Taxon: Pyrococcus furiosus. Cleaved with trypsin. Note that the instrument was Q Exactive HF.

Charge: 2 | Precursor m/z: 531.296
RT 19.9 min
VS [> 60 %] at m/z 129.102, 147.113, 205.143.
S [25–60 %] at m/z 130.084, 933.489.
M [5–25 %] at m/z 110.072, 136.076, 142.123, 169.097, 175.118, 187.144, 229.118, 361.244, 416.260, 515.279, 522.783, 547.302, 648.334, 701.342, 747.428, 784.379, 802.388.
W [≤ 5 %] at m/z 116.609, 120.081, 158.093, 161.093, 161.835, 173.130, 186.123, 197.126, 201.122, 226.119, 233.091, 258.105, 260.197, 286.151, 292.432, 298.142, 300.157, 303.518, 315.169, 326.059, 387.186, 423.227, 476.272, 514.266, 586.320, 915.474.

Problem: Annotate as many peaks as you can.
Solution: y1 +K (147.113), y2 +I (260.197), y3 +T (361.244), y4 +D (476.272), y5 +A (547.302), y7 +SL (747.428), y9 +GE (933.489), b2 +KG (186.123), b3 +E (315.169), b5 +SL (515.279), b6 +A (586.320), b7 +D (701.342), b8 +T (802.388), b9 +I (915.474), y1-18 (129.102), y1-17 (130.084), b2-17 (169.097), b3-17 (298.142), b8-18 (784.379), precursor-17^2 (522.783), int. SL-28 (173.130), int. SL (201.122), int. LAD (300.157), int. GESL (387.186)

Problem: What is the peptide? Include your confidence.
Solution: KGESLADTIK [confident, 99%]

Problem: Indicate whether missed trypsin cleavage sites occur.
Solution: missed=1; after K1.